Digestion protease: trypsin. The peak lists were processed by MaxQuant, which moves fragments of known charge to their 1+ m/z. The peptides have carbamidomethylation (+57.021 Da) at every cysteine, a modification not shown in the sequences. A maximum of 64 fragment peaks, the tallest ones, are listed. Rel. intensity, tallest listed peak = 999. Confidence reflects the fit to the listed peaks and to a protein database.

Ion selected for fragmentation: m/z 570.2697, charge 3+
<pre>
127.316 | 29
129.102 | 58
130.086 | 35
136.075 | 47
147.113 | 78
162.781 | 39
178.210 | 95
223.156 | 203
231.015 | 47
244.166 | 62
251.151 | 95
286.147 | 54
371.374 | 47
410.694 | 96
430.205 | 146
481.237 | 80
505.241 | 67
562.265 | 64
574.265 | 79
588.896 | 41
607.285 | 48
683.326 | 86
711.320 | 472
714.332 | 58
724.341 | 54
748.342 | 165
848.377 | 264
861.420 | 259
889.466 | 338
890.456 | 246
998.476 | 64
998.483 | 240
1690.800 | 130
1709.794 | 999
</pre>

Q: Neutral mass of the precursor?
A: From (m/z − 1.00728) × 3 we get 1707.787 Da.

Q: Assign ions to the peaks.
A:
y_1+ +K 147.113
y_4+ +WGD 505.241
y_5+ +G 562.265
y_6+ +W 748.342
y_7+ +L 861.420
y_8+ +H 998.483
b_4+ 430.205
b_6+ +GS 574.265
b_7+ +H 711.320
b_8+ +H 848.377
b_9++ +L 481.237
b_13++ 724.341
y_1-H2O+ 129.102
y_1-NH3+ 130.086
a_7+ 683.326
int(HL-CO) 223.156
int(HL) 251.151

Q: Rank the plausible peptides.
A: RTGDGSHHLWGWGDK 0.99